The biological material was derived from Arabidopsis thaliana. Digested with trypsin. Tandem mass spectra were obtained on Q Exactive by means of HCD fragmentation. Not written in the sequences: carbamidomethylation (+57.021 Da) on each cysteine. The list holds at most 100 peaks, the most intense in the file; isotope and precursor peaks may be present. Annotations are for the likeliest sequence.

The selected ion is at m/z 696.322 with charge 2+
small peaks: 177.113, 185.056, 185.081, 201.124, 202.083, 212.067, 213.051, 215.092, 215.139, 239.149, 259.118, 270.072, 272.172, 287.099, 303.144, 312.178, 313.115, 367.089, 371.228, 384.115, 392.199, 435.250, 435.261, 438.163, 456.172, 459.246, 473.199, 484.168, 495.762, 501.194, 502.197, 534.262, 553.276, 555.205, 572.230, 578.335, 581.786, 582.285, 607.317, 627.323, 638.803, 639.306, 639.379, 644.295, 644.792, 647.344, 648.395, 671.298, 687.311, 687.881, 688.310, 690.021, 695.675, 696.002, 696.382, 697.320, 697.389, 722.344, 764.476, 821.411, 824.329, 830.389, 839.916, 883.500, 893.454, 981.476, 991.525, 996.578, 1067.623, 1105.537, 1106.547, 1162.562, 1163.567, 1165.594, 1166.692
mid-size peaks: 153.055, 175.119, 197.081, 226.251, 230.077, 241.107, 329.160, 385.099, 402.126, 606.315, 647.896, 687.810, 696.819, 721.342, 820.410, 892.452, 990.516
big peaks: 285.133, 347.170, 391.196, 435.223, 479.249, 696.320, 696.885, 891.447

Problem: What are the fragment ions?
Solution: [(175.119, "y1 +R"), (312.178, "y2 +H"), (459.246, "y3 +F"), (606.315, "y4 +F"), (721.342, "y5 +D"), (820.410, "y6 +V"), (891.447, "y7 +A"), (990.516, "y8 +V"), (495.762, "y8++"), (1105.537, "y9 +D"), (553.276, "y9++"), (1162.562, "y10 +G"), (581.786, "y10++"), (638.803, "y11++ +N"), (230.077, "b2 +DN"), (287.099, "b3 +G"), (402.126, "b4 +D"), (501.194, "b5 +V"), (572.230, "b6 +A"), (671.298, "b7 +V"), (212.067, "b2-H2O"), (213.051, "b2-NH3"), (270.072, "b3-NH3"), (384.115, "b4-H2O"), (385.099, "b4-NH3"), (484.168, "b5-NH3"), (555.205, "b6-NH3"), (202.083, "a2"), (473.199, "a5"), (687.311, "precursor-H2O++"), (687.810, "precursor-NH3++"), (696.320, "precursor++"), (502.197, "b5 M+1"), (582.285, "y10++ M+1"), (607.317, "y4 M+1"), (639.306, "y11++ M+1"), (688.310, "precursor-NH3++ M+1"), (696.819, "precursor++ M+1"), (697.320, "precursor++ M+2"), (722.344, "y5 M+1"), (821.411, "y6 M+1"), (892.452, "y7 M+1"), (893.454, "y7 M+2"), (991.525, "y8 M+1"), (1106.547, "y9 M+1"), (1163.567, "y10 M+1")]

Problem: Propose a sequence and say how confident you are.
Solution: DNGDVAVDFFHR
P(correct): 0.99

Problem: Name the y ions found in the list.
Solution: y1, y2, y3, y4, y5, y6, y7, y8, y9, y10 and y11.